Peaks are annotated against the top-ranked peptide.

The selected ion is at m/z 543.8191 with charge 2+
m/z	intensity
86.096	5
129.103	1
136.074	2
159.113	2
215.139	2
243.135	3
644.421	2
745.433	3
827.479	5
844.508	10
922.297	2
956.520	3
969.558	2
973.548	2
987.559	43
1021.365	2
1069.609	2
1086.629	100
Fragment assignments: [(644.42, "y5"), (844.51, "y7"), (973.55, "y8"), (243.14, "b2"), (969.56, "b8"), (827.48, "y7-NH3"), (956.52, "y8-NH3"), (215.14, "a2"), (1086.63, "precursor"), (86.10, "imm L/I")]
Sequences that fit:
1. IEAELTRRV, probability 99%
Molecular formula: C46H83N15O15
Calculated mass: 1085.6193 Da
Intensity explained: 70%
Bonds covered: 4 of 8
From protein: HAUS augmin-like complex subunit 1 (HAUS1, Q96CS2)
Position in protein: 265-273
Taxon: Homo sapiens
Measured neutral mass: 1085.624 Da
Residues the ladder does not order: A3-E4, L5-R8

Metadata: Taxonomy: Homo sapiens. Sample details: extract: MHC class I immunoprecipitated peptides. No protease was added before measurement. MS/MS acquired on orbitrap.